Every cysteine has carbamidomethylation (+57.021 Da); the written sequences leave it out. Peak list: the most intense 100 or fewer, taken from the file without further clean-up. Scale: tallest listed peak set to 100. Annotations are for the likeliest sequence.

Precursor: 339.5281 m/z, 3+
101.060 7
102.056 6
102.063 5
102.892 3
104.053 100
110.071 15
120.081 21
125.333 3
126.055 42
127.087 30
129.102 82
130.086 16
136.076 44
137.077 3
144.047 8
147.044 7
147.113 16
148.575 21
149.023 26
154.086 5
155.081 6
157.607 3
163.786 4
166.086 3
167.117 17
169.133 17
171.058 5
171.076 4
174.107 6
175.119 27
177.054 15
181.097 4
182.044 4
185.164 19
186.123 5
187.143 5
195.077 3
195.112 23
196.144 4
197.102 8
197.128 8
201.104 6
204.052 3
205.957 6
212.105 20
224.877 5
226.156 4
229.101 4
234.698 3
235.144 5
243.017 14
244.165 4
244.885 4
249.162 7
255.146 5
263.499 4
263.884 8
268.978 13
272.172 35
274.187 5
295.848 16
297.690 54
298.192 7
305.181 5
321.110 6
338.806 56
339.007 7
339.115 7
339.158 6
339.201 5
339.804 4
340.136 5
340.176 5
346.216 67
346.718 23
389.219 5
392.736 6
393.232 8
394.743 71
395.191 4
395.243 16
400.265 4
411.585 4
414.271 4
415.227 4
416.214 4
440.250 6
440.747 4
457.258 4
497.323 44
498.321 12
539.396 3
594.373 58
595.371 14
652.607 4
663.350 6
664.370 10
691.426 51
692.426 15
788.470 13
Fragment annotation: 175.119 [y1 +R]; 272.172 [y2 +P]; 400.265 [y3 +K]; 497.323 [y4 +P]; 249.162 [y4^2]; 594.373 [y5 +P]; 297.690 [y5^2]; 691.426 [y6 +P]; 346.216 [y6^2]; 394.743 [y7^2 +P]; 263.499 [y7^3]; 295.848 [y8^3 +P]; 229.101 [b2 +MP]; 255.146 [y2-NH3]; 201.104 [a2]; 167.117 [internal PP-CO]; 195.112 [internal PP]; 226.156 [internal PK]; 389.219 [internal PPPP]; 104.053 [imm M]; 298.192 [y5^2 iso1]; 346.718 [y6^2 iso1]; 395.243 [y7^2 iso1]; 595.371 [y5 iso1]; 692.426 [y6 iso1]
Rank 1: MPPPPPKPR (90%)
Mods: none; Formula: C47H77N13O10S; Calculated mass: 1015.5637 Da; Bond coverage: 8 of 8

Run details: The sample derives from Homo sapiens. Proteins were cut into peptides with trypsin. Acquired with HCD fragmentation.